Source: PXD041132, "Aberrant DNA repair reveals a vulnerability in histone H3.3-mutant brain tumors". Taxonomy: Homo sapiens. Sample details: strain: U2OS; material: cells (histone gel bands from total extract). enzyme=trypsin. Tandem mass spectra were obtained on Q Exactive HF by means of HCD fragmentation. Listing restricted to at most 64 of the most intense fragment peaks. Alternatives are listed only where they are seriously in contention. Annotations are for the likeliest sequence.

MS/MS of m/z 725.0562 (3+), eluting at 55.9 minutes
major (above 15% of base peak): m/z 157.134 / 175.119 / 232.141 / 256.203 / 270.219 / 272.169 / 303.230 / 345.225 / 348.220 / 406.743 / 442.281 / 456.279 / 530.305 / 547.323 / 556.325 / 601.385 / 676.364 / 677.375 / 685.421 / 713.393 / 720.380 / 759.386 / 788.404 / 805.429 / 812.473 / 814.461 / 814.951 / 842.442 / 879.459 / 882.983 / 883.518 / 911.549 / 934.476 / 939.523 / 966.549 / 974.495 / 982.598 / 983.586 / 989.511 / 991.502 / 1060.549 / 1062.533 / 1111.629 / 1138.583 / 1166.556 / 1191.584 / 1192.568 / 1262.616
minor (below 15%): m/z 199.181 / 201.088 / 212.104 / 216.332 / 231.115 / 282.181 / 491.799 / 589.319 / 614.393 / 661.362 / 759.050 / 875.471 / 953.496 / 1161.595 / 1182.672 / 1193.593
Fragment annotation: {"175.119": "y1 +R", "232.141": "y2 +G", "345.225": "y3 +L", "530.305": "y5 +GQ", "677.375": "y6 +F", "805.429": "y7 +Q", "934.476": "y8 +E", "991.502": "y9 +G", "1062.533": "y10 +A", "1191.584": "y11 +E", "1262.616": "y12 +A", "601.385": "b4", "812.473": "b6 +PN", "406.743": "b6++", "911.549": "b7 +V", "456.279": "b7++", "982.598": "b8 +A", "491.799": "b8++", "1111.629": "b9 +E", "556.325": "b9++", "1182.672": "b10 +A", "788.404": "y7-NH3", "676.364": "b12-NH3++", "842.442": "b15-NH3++", "201.088": "int(AE)", "212.104": "int(PN)", "282.181": "int(K[Propionyl]P)"}
Top candidate: FLRK[Propionyl]PNVAEAGEQFGQLGR (0.90)
Modifications: propionylation on K4
Monoisotopic mass: 2172.1440 Da
Bond coverage: 13 of 18
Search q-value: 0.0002
Protein match: 40-kDa huntingtin-associated protein (F8A1, P23610)
Neutral mass: 2172.147 Da
Residues the ladder does not order: F1-K4, P5-N6, G15-Q16